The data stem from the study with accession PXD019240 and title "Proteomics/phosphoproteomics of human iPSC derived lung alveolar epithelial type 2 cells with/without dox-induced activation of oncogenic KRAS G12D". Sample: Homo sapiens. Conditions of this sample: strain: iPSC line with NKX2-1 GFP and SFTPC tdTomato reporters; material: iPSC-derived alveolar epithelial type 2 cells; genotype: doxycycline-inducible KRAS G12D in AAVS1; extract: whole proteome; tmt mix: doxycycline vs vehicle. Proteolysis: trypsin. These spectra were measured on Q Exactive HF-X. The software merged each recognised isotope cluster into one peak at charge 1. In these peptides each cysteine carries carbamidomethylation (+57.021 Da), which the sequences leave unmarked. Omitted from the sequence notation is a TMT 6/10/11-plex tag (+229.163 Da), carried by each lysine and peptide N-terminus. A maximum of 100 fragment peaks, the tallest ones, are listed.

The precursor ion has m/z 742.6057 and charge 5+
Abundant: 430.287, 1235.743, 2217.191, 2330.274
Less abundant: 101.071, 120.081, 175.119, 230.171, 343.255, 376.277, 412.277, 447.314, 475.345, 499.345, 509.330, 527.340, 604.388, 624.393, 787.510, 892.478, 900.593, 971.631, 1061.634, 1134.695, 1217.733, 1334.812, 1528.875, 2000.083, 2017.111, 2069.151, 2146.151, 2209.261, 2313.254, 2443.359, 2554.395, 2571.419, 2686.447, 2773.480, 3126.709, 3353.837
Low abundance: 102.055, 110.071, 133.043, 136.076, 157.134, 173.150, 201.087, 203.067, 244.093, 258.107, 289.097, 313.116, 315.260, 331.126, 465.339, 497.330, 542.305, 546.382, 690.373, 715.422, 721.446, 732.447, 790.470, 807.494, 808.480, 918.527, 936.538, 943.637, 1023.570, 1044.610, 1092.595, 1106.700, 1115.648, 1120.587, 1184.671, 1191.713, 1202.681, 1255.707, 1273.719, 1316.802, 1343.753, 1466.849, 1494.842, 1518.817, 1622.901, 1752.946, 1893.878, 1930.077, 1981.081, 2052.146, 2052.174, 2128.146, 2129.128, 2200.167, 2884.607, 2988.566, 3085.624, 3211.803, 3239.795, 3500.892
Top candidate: LSPPPSQSDQLLAESSSARPQLELHLRPQAAR
Confidence: 0.99
PTMs: only the fixed ones
Precursor error: +0.3 ppm
Share of listed intensity explained: 56%
Protein: Growth/differentiation factor 15 (GDF15, Q99988)
Location: 159-190
Taxon: Homo sapiens
Measured neutral mass: 3707.992 Da
Order not fixed by the main ion series: S16-R19, P20-E23, L24-R27, P28-A31
Annotated peaks: y1 (175.119); y5 (542.305); y9 (1061.634); y13 (1528.875); y17 (1930.077); y18 (2017.111); y19 (2146.151); y20 (2217.191); y21 (2330.274); y22 (2443.359); y23 (2571.419); y24 (2686.447); y25 (2773.480); y27 (2988.566); y28 (3085.624); b1 (343.255); b2 (430.287); b3 (527.340); b4 (624.393); b5 (721.446); b6 (808.480); b7 (936.538); b8 (1023.570); y9-NH3 (1044.610); y18-NH3 (2000.083); y19-H2O (2128.146); y19-NH3 (2129.128); y20-NH3 (2200.167); y21-NH3 (2313.254); y23-NH3 (2554.395); b2-H2O (412.277); b3-H2O (509.330); b6-H2O (790.470); b7-H2O (918.527); b9-H2O (1120.587); a1 (315.260); a3 (499.345); int. AE (201.087); int. SD (203.067); int. DQ (244.093); int. QSD-H2O (313.116); int. QSD (331.126); imm. Q (101.071); imm. E (102.055); imm. H (110.071); tag ion (230.171)